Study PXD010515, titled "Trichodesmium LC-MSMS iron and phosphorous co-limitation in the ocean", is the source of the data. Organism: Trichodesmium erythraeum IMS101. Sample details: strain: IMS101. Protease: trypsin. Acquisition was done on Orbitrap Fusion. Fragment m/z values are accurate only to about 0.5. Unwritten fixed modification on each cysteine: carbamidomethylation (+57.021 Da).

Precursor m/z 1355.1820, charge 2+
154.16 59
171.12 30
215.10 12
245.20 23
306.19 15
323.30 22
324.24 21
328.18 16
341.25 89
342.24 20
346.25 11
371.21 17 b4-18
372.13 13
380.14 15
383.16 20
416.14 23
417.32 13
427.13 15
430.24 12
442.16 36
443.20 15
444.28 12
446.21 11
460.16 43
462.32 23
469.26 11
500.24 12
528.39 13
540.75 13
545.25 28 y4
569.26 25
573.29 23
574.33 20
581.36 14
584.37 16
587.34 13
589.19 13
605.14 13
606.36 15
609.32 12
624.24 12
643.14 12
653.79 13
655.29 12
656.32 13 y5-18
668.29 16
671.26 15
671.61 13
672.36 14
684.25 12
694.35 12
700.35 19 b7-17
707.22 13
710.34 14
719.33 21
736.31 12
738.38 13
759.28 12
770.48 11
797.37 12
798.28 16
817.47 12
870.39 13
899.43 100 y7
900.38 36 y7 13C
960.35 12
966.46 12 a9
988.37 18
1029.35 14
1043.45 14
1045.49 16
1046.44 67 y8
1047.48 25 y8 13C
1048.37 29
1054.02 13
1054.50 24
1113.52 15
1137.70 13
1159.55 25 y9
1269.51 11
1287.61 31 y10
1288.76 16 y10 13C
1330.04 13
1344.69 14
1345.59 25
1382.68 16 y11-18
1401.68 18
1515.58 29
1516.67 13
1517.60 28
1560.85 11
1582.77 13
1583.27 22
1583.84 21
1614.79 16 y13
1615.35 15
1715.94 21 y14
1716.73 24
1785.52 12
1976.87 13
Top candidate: GSPFTNINYTVDLQIFPQEQLER
Reliability: 90%
Molecular formula: C122H185N31O39 | Theoretical neutral mass: 2708.3446 Da | Bond coverage: 7 of 22 | Order taken from the database: G1-Y9, V11-L13, P17-E19, Q20-R23